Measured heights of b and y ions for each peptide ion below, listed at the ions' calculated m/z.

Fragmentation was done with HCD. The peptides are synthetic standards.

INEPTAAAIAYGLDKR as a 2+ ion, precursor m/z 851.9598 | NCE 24
moz:175.119 | abundance:5 | ann:y1,
moz:228.134 | abundance:17 | ann:b2,
moz:303.214 | abundance:25 | ann:y2,
moz:357.177 | abundance:18 | ann:b3,
moz:418.241 | abundance:3 | ann:y3,
moz:454.230 | abundance:1 | ann:b4,
moz:531.325 | abundance:1 | ann:y4,
moz:539.306 | abundance:1 | ann:y10^2,
moz:555.277 | abundance:2 | ann:b5,
moz:574.825 | abundance:2 | ann:y11^2,
moz:588.346 | abundance:11 | ann:y5,
moz:625.349 | abundance:1 | ann:y12^2,
moz:626.314 | abundance:6 | ann:b6,
moz:673.875 | abundance:100 | ann:y13^2,
moz:697.352 | abundance:8 | ann:b7,
moz:738.396 | abundance:31 | ann:y14^2,
moz:751.410 | abundance:14 | ann:y6,
moz:768.389 | abundance:9 | ann:b8,
moz:795.418 | abundance:15 | ann:y15^2,
moz:822.447 | abundance:26 | ann:y7,
moz:881.473 | abundance:7 | ann:b9,
moz:935.531 | abundance:18 | ann:y8,
moz:952.510 | abundance:4 | ann:b10,
moz:1006.568 | abundance:21 | ann:y9,
moz:1077.605 | abundance:19 | ann:y10,
moz:1115.573 | abundance:3 | ann:b11,
moz:1148.642 | abundance:7 | ann:y11,
moz:1172.595 | abundance:1 | ann:b12,
moz:1249.690 | abundance:5 | ann:y12,
moz:1346.743 | abundance:24 | ann:y13,
moz:1400.706 | abundance:3 | ann:b14,
moz:1475.785 | abundance:3 | ann:y14

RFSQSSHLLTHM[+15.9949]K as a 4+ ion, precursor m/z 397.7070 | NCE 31
moz:147.113 | abundance:13 | ann:y1,
moz:196.108 | abundance:1 | ann:b3^2,
moz:266.631 | abundance:2 | ann:y4^2,
moz:294.148 | abundance:29 | ann:y2,
moz:299.165 | abundance:7 | ann:y7^3,
moz:304.177 | abundance:100 | ann:b2,
moz:328.176 | abundance:2 | ann:y8^3,
moz:357.187 | abundance:4 | ann:y9^3,
moz:379.715 | abundance:4 | ann:y6^2,
moz:391.209 | abundance:67 | ann:b3,
moz:415.699 | abundance:22 | ann:b7^2,
moz:431.207 | abundance:21 | ann:y3,
moz:448.245 | abundance:24 | ann:y7^2,
moz:472.241 | abundance:16 | ann:b8^2,
moz:491.761 | abundance:12 | ann:y8^2,
moz:519.267 | abundance:26 | ann:b4,
moz:528.783 | abundance:5 | ann:b9^2,
moz:532.255 | abundance:22 | ann:y4,
moz:535.277 | abundance:27 | ann:y9^2,
moz:579.307 | abundance:3 | ann:b10^2,
moz:599.306 | abundance:1 | ann:y10^2,
moz:606.299 | abundance:7 | ann:b5,
moz:645.339 | abundance:23 | ann:y5,
moz:693.331 | abundance:12 | ann:b6,
moz:758.423 | abundance:20 | ann:y6,
moz:830.390 | abundance:8 | ann:b7,
moz:895.482 | abundance:2 | ann:y7

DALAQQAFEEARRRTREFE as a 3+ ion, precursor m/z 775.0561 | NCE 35
moz:148.060 | abundance:13 | ann:y1,
moz:187.071 | abundance:91 | ann:b2,
moz:295.129 | abundance:3 | ann:y2,
moz:300.155 | abundance:100 | ann:b3,
moz:371.193 | abundance:29 | ann:b4,
moz:419.214 | abundance:2 | ann:y6^2,
moz:497.265 | abundance:6 | ann:y7^2,
moz:499.251 | abundance:5 | ann:b5,
moz:580.273 | abundance:6 | ann:y4,
moz:610.834 | abundance:13 | ann:y9^2,
moz:627.310 | abundance:3 | ann:b6,
moz:675.355 | abundance:20 | ann:y10^2,
moz:681.320 | abundance:9 | ann:y5,
moz:698.347 | abundance:7 | ann:b7,
moz:739.877 | abundance:4 | ann:y11^2,
moz:743.873 | abundance:3 | ann:b13^2,
moz:813.411 | abundance:6 | ann:y12^2,
moz:837.421 | abundance:6 | ann:y6,
moz:848.929 | abundance:20 | ann:y13^2,
moz:912.959 | abundance:23 | ann:y14^2,
moz:974.458 | abundance:15 | ann:b9,
moz:976.988 | abundance:15 | ann:y15^2,
moz:1012.506 | abundance:27 | ann:y16^2

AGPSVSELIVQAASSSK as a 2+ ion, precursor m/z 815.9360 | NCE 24
moz:147.113 | abundance:22 | ann:y1,
moz:226.119 | abundance:25 | ann:b3,
moz:313.151 | abundance:18 | ann:b4,
moz:321.177 | abundance:21 | ann:y3,
moz:408.209 | abundance:33 | ann:y4,
moz:412.219 | abundance:59 | ann:b5,
moz:479.246 | abundance:23 | ann:y5,
moz:550.283 | abundance:25 | ann:y6,
moz:628.294 | abundance:19 | ann:b7,
moz:678.342 | abundance:46 | ann:y7,
moz:741.378 | abundance:44 | ann:b8,
moz:751.907 | abundance:19 | ann:y15^2,
moz:777.410 | abundance:69 | ann:y8,
moz:854.462 | abundance:41 | ann:b9,
moz:890.494 | abundance:50 | ann:y9,
moz:1003.578 | abundance:55 | ann:y10,
moz:1132.621 | abundance:26 | ann:y11,
moz:1219.653 | abundance:100 | ann:y12

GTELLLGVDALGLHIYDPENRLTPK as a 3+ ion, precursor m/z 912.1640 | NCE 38
moz:147.113 | abundance:3 | ann:y1,
moz:159.076 | abundance:17 | ann:b2,
moz:244.166 | abundance:18 | ann:y2,
moz:288.119 | abundance:43 | ann:b3,
moz:345.213 | abundance:3 | ann:y3,
moz:401.203 | abundance:32 | ann:b4,
moz:458.297 | abundance:1 | ann:y4,
moz:477.772 | abundance:2 | ann:y8^2,
moz:514.287 | abundance:10 | ann:b5,
moz:535.285 | abundance:1 | ann:y9^2,
moz:614.398 | abundance:2 | ann:y5,
moz:627.371 | abundance:3 | ann:b6,
moz:673.359 | abundance:1 | ann:y11^2,
moz:684.393 | abundance:2 | ann:b7,
moz:728.441 | abundance:13 | ann:y6,
moz:741.889 | abundance:8 | ann:y12^2,
moz:798.431 | abundance:1 | ann:y13^2,
moz:826.941 | abundance:4 | ann:y14^2,
moz:857.484 | abundance:1 | ann:y7,
moz:883.483 | abundance:6 | ann:y15^2,
moz:919.002 | abundance:4 | ann:y16^2,
moz:939.504 | abundance:1 | ann:b18^2,
moz:954.537 | abundance:100 | ann:y8,
moz:976.515 | abundance:3 | ann:y17^2,
moz:1026.050 | abundance:1 | ann:y18^2,
moz:1054.560 | abundance:9 | ann:y19^2,
moz:1069.564 | abundance:7 | ann:y9,
moz:1111.102 | abundance:6 | ann:y20^2,
moz:1167.644 | abundance:2 | ann:y21^2,
moz:1232.627 | abundance:19 | ann:y10,
moz:1345.711 | abundance:14 | ann:y11,
moz:1482.770 | abundance:12 | ann:y12,
moz:1595.854 | abundance:2 | ann:y13,
moz:1652.875 | abundance:5 | ann:y14,
moz:1765.960 | abundance:1 | ann:y15

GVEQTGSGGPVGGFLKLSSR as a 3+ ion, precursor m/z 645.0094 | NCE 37
moz:157.097 | abundance:43 | ann:b2,
moz:175.119 | abundance:18 | ann:y1,
moz:262.151 | abundance:9 | ann:y2,
moz:286.140 | abundance:13 | ann:b3,
moz:295.685 | abundance:4 | ann:y5^2,
moz:349.183 | abundance:34 | ann:y3,
moz:414.198 | abundance:4 | ann:b4,
moz:425.761 | abundance:2 | ann:y7^2,
moz:454.272 | abundance:6 | ann:y8^2,
moz:462.267 | abundance:44 | ann:y4,
moz:482.782 | abundance:30 | ann:y9^2,
moz:515.246 | abundance:5 | ann:b5,
moz:532.317 | abundance:6 | ann:y10^2,
moz:580.843 | abundance:54 | ann:y11^2,
moz:590.362 | abundance:35 | ann:y5,
moz:609.354 | abundance:34 | ann:y12^2,
moz:637.864 | abundance:32 | ann:y13^2,
moz:681.380 | abundance:17 | ann:y14^2,
moz:703.446 | abundance:26 | ann:y6,
moz:709.891 | abundance:32 | ann:y15^2,
moz:760.415 | abundance:19 | ann:y16^2,
moz:850.515 | abundance:14 | ann:y7,
moz:907.536 | abundance:32 | ann:y8,
moz:964.557 | abundance:100 | ann:y9,
moz:1063.626 | abundance:18 | ann:y10,
moz:1160.679 | abundance:21 | ann:y11,
moz:1217.700 | abundance:6 | ann:y12,
moz:1274.722 | abundance:7 | ann:y13,
moz:1418.775 | abundance:2 | ann:y15

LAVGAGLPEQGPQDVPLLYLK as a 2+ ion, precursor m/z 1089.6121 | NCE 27
moz:147.113 | abundance:4 | ann:y1,
moz:185.128 | abundance:5 | ann:b2,
moz:260.197 | abundance:10 | ann:y2,
moz:284.197 | abundance:3 | ann:b3,
moz:341.218 | abundance:4 | ann:b4,
moz:412.255 | abundance:12 | ann:b5,
moz:423.260 | abundance:19 | ann:y3,
moz:469.277 | abundance:38 | ann:b6,
moz:536.344 | abundance:8 | ann:y4,
moz:582.361 | abundance:45 | ann:b7,
moz:649.428 | abundance:1 | ann:y5,
moz:679.414 | abundance:1 | ann:b8,
moz:685.888 | abundance:3 | ann:y12^2,
moz:746.481 | abundance:52 | ann:y6,
moz:798.935 | abundance:50 | ann:y14^2,
moz:808.456 | abundance:3 | ann:b9,
moz:845.549 | abundance:14 | ann:y7,
moz:855.477 | abundance:7 | ann:y15^2,
moz:883.988 | abundance:2 | ann:y16^2,
moz:936.515 | abundance:6 | ann:b10,
moz:948.017 | abundance:6 | ann:y18^2,
moz:960.576 | abundance:4 | ann:y8,
moz:993.536 | abundance:4 | ann:b11,
moz:997.552 | abundance:4 | ann:y19^2,
moz:1090.589 | abundance:18 | ann:b12,
moz:1185.688 | abundance:14 | ann:y10,
moz:1242.709 | abundance:25 | ann:y11,
moz:1333.675 | abundance:2 | ann:b14,
moz:1370.768 | abundance:7 | ann:y12,
moz:1432.743 | abundance:9 | ann:b15,
moz:1499.810 | abundance:3 | ann:y13,
moz:1596.863 | abundance:100 | ann:y14,
moz:1709.947 | abundance:3 | ann:y15,
moz:1755.964 | abundance:1 | ann:b18,
moz:1766.969 | abundance:4 | ann:y16